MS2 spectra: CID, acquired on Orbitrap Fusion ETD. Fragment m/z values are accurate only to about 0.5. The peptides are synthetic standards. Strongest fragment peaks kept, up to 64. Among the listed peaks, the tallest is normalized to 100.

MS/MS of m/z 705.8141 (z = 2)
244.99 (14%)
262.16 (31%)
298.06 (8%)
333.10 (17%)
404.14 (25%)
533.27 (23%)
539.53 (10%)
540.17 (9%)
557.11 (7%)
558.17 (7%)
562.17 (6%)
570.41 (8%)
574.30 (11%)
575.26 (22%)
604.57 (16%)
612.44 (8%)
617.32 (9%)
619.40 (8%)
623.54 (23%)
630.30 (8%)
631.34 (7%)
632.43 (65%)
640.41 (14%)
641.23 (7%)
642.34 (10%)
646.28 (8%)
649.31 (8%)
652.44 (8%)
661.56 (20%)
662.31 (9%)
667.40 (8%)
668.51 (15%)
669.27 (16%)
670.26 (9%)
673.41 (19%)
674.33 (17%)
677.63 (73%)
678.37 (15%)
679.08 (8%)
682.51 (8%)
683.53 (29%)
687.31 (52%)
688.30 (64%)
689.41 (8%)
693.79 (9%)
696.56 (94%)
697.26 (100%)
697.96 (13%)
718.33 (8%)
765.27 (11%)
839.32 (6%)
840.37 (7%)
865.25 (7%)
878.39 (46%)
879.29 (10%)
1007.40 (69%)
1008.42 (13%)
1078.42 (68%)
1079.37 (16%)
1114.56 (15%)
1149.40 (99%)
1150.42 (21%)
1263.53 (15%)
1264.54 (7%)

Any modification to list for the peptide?
No, there is none to report.

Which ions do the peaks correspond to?
y2	262.16
y3	333.10
y4	404.14
y5	533.27
y6	646.28
y11++	662.31
b6	765.27
b7	878.39
b8	1007.40
b9	1078.42
b10	1149.40
b10++	575.26
b11	1263.53
b11++	632.43
y2-NH3	244.99
y8-NH3	865.25
precursor-H2O++	697.26
b7 M+1	879.29
b8 M+1	1008.42
b9 M+1	1079.37
b10 M+1	1150.42
b11 M+1	1264.54

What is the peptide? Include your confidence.
SDYYHVLEAANE, 0.99

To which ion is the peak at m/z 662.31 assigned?
That's y11++ at m/z 662.31, in other words the last 11 residues (DYYHVLEAANE), charge 2+.

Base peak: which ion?
The peak at m/z 697.26 is precursor-H2O++: the whole peptide after loss of water.